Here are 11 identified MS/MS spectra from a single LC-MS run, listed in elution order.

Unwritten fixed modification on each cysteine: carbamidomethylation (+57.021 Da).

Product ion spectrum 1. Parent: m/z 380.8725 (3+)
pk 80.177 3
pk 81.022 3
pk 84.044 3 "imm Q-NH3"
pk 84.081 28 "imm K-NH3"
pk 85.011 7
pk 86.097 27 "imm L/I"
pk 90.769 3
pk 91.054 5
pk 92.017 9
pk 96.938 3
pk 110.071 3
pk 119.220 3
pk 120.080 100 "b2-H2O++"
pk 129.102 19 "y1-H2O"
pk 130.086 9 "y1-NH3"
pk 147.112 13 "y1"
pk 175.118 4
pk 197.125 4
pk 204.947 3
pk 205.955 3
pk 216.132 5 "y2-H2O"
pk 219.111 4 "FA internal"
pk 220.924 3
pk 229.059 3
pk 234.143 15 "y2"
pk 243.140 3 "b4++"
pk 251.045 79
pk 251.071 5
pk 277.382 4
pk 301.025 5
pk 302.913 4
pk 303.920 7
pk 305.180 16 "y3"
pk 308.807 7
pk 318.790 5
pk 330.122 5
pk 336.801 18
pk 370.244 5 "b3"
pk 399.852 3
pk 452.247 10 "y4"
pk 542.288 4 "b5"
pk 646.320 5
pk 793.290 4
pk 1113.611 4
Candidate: KQLDGFFASK
Confidence: 99%
Close rivals: none close
Molecular formula: C53H81N13O15
Precursor error: -1.6 ppm
Protein: AmmeMemoRadiSam system protein B (NITMOv2_3296, A0A0K2GFQ7)
Order not shown by the fragments: K1-L3

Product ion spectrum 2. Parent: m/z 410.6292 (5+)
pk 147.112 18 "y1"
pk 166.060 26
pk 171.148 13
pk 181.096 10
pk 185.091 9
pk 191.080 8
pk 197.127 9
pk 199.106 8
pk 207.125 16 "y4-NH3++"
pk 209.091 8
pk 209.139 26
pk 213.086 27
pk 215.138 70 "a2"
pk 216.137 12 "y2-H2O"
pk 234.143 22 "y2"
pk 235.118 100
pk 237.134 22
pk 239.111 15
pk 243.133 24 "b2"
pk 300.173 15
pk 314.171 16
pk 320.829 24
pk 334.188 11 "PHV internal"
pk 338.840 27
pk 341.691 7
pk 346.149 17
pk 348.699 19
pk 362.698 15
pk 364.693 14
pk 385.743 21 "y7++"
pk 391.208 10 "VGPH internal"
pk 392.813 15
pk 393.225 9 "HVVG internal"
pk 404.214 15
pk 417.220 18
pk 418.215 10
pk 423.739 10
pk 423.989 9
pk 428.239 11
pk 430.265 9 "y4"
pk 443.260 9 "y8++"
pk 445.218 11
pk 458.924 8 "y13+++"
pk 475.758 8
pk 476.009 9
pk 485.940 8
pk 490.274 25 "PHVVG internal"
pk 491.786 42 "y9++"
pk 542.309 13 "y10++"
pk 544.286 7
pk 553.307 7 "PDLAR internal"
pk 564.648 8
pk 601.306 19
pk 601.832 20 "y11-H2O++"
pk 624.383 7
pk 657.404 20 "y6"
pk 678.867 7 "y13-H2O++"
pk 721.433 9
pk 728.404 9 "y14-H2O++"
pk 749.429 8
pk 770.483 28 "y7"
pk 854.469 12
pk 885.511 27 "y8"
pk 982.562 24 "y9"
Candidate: LEPHVVGPHTPDLARPVSK
Confidence: 99%
Close rivals: none close
Molecular formula: C92H149N27O26
Precursor error: -3.5 ppm
Protein: Aconitate hydratase A (acnA, A0A0K2G845)
Order not shown by the fragments: L1-E2, P3-V6, G7-H9, A14-R15, P16-V17

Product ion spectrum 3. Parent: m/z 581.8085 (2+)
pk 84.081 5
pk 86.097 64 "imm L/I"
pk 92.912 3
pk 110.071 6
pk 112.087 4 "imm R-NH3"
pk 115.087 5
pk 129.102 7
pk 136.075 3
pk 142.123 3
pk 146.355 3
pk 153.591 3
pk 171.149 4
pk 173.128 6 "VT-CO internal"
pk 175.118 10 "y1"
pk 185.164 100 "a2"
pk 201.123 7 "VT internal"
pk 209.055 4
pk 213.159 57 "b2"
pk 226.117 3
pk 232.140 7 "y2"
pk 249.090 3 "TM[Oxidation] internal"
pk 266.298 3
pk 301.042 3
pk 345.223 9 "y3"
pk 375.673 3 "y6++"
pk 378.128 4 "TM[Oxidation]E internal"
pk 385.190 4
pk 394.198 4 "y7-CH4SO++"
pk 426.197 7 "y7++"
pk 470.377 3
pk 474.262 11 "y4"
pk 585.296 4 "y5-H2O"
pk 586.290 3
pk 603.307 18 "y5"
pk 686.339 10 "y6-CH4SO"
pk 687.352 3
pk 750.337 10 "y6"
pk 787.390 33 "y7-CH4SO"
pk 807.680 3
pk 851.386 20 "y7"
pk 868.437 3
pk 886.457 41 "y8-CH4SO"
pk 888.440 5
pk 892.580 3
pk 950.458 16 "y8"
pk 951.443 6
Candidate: LVVTM[Oxidation]EELGR
Confidence: 99%
Close rivals: none close
Molecular formula: C49H87N13O17S
Precursor error: -3.4 ppm
Protein: HTH luxR-type domain-containing protein (NITMOv2_3419, A0A0K2GFT1)
Order not shown by the fragments: L1-V2

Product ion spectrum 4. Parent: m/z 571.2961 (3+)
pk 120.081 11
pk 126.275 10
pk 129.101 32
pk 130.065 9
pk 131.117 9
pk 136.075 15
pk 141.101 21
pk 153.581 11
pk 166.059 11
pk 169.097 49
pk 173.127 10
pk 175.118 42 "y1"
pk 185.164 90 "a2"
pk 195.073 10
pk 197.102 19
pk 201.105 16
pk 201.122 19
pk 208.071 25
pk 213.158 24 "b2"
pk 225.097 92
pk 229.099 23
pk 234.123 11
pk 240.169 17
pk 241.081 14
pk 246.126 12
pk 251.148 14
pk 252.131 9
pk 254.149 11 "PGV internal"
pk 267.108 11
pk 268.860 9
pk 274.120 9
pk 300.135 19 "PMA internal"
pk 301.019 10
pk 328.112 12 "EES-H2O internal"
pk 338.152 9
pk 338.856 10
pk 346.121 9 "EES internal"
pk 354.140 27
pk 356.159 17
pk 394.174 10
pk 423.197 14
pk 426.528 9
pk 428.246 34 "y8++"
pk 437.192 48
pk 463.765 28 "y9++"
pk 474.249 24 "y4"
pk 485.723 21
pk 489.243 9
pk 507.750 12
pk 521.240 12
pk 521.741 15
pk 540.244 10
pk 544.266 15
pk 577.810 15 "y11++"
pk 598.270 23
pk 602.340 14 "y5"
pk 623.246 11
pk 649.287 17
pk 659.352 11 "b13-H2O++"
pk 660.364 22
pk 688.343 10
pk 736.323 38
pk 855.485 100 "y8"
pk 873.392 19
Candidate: LVEESPMAPGVKPMAR
Confidence: 90%
Close rivals: none close
Molecular formula: C74H126N20O22S2
Precursor error: -7.7 ppm
Protein: Uncharacterized protein (NITMOv2_1004, A0A0K2G8Z6)
Order not shown by the fragments: L1-V2, E3-S5, P6-M7, P9-V11, P13-A15

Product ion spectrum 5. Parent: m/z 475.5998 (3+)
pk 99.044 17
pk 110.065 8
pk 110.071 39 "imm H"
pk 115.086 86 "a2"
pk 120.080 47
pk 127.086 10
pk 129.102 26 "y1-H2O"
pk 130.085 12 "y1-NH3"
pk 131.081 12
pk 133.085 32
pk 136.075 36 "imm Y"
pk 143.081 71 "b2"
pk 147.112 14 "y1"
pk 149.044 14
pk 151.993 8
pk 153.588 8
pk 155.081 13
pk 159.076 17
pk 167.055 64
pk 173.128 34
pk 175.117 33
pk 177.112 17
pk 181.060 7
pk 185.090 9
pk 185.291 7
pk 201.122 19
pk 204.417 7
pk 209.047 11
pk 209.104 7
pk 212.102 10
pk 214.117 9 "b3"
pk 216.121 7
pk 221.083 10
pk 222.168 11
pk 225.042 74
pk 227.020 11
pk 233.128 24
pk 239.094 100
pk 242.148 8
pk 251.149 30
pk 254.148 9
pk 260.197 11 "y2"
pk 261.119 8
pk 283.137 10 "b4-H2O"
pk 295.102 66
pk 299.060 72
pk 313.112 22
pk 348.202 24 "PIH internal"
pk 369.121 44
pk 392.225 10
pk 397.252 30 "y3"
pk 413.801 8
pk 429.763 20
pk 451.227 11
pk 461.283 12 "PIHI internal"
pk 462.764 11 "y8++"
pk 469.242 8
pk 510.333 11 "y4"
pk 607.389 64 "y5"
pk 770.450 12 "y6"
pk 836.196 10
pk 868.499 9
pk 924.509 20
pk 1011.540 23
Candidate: AAASLSGPYPIHIK
Confidence: 99%
Close rivals: none close
Molecular formula: C66H105N17O18
Precursor error: -3.3 ppm
Protein: Alanine racemase (alr, A0A0K2GBC5)
Order not shown by the fragments: S4-S6, G7-P8

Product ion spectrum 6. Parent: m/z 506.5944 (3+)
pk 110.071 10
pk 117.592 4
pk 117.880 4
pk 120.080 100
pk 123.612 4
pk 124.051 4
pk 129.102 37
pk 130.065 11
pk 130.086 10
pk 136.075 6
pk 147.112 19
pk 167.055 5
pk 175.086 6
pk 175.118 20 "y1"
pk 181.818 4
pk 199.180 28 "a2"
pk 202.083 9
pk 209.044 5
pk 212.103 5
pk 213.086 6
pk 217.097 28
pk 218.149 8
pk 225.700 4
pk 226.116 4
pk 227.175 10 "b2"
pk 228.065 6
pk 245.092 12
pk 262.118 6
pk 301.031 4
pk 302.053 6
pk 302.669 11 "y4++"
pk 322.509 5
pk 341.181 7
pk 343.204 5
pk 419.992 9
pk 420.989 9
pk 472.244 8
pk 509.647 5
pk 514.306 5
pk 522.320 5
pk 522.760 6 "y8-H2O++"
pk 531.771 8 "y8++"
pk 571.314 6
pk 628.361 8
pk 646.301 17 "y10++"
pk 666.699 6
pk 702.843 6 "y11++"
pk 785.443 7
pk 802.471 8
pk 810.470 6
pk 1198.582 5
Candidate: ILNDETLDCLRR
Confidence: 90%
Close rivals: none close
Molecular formula: C62H108N20O22S
Precursor error: -3.6 ppm
Protein: Delta-aminolevulinic acid dehydratase (hemB, A0A0K2GB49)
Order not shown by the fragments: N3-D4, E5-D8, C9-R11

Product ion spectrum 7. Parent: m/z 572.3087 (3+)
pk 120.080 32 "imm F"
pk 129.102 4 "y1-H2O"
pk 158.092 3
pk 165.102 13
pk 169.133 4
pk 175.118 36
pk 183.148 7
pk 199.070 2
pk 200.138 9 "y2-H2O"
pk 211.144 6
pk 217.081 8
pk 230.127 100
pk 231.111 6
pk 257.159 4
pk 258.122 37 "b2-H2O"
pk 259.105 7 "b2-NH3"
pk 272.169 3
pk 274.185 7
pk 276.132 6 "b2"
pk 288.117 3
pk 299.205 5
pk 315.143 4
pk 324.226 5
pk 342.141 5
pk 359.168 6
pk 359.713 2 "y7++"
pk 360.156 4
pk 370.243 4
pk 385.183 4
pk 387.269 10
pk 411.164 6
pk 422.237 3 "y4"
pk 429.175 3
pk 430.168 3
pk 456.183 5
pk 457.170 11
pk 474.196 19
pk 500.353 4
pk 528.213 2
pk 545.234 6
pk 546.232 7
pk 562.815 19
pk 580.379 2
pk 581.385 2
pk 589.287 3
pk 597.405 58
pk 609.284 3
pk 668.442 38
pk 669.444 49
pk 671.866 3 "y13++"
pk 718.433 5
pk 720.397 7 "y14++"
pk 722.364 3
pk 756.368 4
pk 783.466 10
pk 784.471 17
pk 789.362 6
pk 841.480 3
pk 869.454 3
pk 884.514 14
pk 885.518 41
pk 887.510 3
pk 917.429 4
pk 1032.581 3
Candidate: FQPPVGEELPAKGFAK
Confidence: 90%
Close rivals: none close
Molecular formula: C81H123N19O22
Precursor error: -2.8 ppm
Protein: Aconitate hydratase A (acnA, A0A0K2G845)
Order not shown by the fragments: F1-Q2, P4-L9, P10-K12, G13-K16

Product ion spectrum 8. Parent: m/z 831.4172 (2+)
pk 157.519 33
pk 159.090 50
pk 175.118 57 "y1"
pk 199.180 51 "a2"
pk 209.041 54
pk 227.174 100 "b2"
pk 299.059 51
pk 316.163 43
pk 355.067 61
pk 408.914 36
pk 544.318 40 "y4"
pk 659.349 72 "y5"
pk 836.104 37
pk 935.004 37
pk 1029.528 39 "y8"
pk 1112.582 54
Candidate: ILVCM[Oxidation]EQIDQLQR
Confidence: 90%
Close rivals: none close
Molecular formula: C69H120N20O23S2
Precursor error: -4.7 ppm
Protein: Uncharacterized protein (NITMOv2_0848, A0A0K2G8J3)
Order not shown by the fragments: V3-M5, E6-I8, Q10-Q12

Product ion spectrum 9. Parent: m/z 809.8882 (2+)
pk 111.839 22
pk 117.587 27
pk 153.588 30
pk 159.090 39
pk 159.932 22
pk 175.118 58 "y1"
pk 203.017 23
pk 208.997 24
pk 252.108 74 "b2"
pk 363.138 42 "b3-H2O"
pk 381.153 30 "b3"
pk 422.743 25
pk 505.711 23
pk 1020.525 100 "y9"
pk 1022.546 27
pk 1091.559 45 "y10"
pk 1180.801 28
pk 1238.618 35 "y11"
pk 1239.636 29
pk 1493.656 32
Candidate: HNEFAPNMALGYVR
Confidence: 90%
Close rivals: none close
Molecular formula: C72H107N21O20S
Precursor error: -6.4 ppm
Protein: Porin (NITMOv2_4596, A0A0K2GJ45)
Order not shown by the fragments: H1-N2, P6-V13

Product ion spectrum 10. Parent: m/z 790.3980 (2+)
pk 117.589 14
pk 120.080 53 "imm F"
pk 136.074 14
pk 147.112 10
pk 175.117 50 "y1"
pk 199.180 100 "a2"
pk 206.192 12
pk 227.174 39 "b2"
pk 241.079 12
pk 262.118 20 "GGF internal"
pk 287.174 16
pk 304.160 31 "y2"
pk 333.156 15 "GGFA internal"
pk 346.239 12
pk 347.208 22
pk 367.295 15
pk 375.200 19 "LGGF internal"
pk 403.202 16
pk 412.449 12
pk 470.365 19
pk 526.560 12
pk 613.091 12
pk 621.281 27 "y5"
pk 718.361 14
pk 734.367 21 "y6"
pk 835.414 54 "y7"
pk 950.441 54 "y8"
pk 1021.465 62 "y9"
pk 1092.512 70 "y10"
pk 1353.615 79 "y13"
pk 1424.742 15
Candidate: LLGGFAADTLTSEER
Confidence: 99%
Close rivals: none close
Molecular formula: C68H110N18O25
Precursor error: -4.7 ppm
Protein: Uncharacterized protein (NITMOv2_1058, A0A0K2G9F8)
Order not shown by the fragments: G3-F5, T11-E13

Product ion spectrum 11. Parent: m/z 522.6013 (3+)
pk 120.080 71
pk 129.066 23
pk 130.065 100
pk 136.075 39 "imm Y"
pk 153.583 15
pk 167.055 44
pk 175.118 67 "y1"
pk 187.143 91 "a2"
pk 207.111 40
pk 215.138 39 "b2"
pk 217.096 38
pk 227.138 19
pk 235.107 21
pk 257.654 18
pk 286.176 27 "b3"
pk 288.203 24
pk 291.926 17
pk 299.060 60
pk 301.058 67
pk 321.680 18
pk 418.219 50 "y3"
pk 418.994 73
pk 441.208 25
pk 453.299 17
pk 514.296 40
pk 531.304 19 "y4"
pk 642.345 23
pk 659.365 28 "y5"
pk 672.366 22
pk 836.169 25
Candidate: TLAYETVEQLGWR
Confidence: 99%
Close rivals: none close
Molecular formula: C71H108N18O22
Precursor error: -4.1 ppm
Protein: Threonine synthase (thrC, A0A0K2GD70)
Order not shown by the fragments: T1-L2, Y4-E8, G11-W12

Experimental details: Species sampled: Nitrospira moscoviensis. Sample details: run type: fraction series; strain: M-1; genome: NZ_CP011801.1; material: cells; medium: NOB mineral salts medium with nitrite; setting: membrane bioreactor, steady state; extract: soluble protein fraction, high pH reversed-phase fractionated; fraction: high pH fraction 5. Proteins were subjected to digestion with trypsin. The instrument in this experiment was Q Exactive.